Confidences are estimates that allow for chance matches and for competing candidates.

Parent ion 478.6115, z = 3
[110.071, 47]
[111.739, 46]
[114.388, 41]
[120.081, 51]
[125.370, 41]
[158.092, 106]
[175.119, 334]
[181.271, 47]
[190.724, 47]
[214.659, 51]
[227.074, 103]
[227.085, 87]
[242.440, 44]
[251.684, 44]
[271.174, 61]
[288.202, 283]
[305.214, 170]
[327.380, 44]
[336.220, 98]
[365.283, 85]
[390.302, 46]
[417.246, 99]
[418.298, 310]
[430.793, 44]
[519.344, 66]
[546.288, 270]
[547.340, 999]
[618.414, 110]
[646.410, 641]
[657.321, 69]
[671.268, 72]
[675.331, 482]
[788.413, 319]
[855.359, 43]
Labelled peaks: 175.12 is y1 +R | 288.20 is y2 +L | 417.25 is y3 +E | 546.29 is y4 +E | 675.33 is y5 +E | 788.41 is y6 +L | 418.30 is b1 +[+304.2071]-I | 547.34 is b2 +E | 646.41 is b3 +V | 158.09 is y1-NH3 | 271.17 is y2-NH3 | 657.32 is y5-H2O | 390.30 is a1 | 519.34 is a2 | 618.41 is a3 | 305.21 is whole tag
Plausible peptides:
  [+304.2071]-IEVLEEELR [high, 99%]
Modified residues: a TMTpro tag on the N-terminus | Calculated monoisotopic mass: 1432.8098 Da | Error: +2.0 ppm | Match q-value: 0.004 | From protein: Desmoplakin (Dsp, F1LMV6) | Residues: 1041-1049 | Species: Rattus norvegicus | Observed mass: 1432.813 Da | Order not shown by the fragments: none

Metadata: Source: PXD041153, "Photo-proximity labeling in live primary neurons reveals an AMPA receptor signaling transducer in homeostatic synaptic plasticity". The specimen is from Rattus norvegicus. Photo-proximity labeling with antibody-conjugated flavin photocatalysts was used in live primary rat neurons to biotinylate and recover proteins near the GluA1 subunit of AMPA receptors. Enriched proteins were quantified by TMT multiplexed proteomics to find interactors, leading to a calcium sensor involved in homeostatic plasticity. The sample: material: primary neurons. Proteins were proteolysed with trypsin. Spectra were acquired on Orbitrap Exploris 480. Multiply charged fragments may be listed at their singly charged m/z, since the data were charge-deconvoluted.